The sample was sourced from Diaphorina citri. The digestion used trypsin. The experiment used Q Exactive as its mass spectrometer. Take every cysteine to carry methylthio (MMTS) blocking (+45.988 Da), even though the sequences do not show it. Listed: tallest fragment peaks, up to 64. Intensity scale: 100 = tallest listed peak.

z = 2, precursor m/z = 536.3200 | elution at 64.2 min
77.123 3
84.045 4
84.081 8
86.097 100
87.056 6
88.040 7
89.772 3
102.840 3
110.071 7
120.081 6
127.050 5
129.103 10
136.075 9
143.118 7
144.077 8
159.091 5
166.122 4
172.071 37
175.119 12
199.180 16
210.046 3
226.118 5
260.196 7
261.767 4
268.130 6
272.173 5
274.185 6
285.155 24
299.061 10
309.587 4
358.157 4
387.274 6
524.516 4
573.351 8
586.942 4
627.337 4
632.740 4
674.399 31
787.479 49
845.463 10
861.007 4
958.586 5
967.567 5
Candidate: NGILTWIVR 0.99
Modifications: none
Formula: C50H82N14O12
Error: +1.7 ppm
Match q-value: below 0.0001
Order taken from the database: N1-G2
Peak assignments: y1 (175.119), y2 (274.185), y3 (387.274), y4 (573.351), y5 (674.399), y6 (787.479), b2 (172.071), b3 (285.155), b3-NH3 (268.130), a1 (87.056), a2 (144.077), imm L/I (86.097), imm W (159.091)